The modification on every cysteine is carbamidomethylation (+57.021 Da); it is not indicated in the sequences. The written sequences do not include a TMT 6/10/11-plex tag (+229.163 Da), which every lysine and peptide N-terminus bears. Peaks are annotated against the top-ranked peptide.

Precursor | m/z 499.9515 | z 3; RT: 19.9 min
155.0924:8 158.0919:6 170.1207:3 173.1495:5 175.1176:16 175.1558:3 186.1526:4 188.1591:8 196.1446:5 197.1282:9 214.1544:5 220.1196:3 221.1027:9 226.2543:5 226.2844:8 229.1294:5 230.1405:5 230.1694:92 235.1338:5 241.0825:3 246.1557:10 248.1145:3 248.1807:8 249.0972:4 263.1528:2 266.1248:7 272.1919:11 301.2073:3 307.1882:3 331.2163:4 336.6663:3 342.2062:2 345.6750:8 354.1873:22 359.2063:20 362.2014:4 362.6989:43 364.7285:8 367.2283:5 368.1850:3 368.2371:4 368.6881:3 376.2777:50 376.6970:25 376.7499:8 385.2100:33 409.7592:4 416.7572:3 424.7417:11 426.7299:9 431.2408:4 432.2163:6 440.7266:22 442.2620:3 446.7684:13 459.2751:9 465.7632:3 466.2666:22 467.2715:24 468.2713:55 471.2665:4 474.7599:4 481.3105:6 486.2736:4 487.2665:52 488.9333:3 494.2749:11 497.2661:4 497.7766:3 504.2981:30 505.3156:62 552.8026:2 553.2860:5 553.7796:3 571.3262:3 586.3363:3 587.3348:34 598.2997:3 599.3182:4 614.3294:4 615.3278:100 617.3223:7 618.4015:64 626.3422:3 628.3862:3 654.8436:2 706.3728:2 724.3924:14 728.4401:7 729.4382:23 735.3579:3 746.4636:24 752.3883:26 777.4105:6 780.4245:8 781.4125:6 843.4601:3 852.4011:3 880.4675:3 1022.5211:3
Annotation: 376.2777 y1, 505.3156 y2, 618.4015 y3, 746.4636 y4, 442.2620 y5^2, 359.2063 b1, 487.2665 b2, 615.3278 b3, 752.3883 b4, 376.6970 b4^2, 440.7266 b5^2, 497.2661 b6^2, 728.4401 y4-H2O, 729.4382 y4-NH3, 364.7285 y4-H2O^2, 497.7766 y6-NH3^2, 598.2997 b3-NH3, 735.3579 b4-NH3, 368.1850 b4-NH3^2, 432.2163 b5-NH3^2, 331.2163 a1, 459.2751 a2, 587.3348 a3, 724.3924 a4, 494.2749 parent-NH3^3, 266.1248 internal QH, 230.1694 cleaved tag
Best hit: EQQHQLEK (confident)
Modifications: only the fixed ones; Explained intensity: 55%; Cleavages seen: 7 of 7; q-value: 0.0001; Source protein: Centriolin (CNTRL, Q7Z7A1); Location: 1973-1980; Protein's organism: Homo sapiens; Neutral mass: 1496.833 Da; Residues whose order the peaks leave open: none

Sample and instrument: The sample was sourced from Homo sapiens. The sample: strain: SaOS-2; material: osteosarcoma cells; tmt mix: MST4 overexpression and empty vector control, three replicates each. The protease used was trypsin. Peptides were fragmented with HCD and the spectra were recorded on Orbitrap Fusion.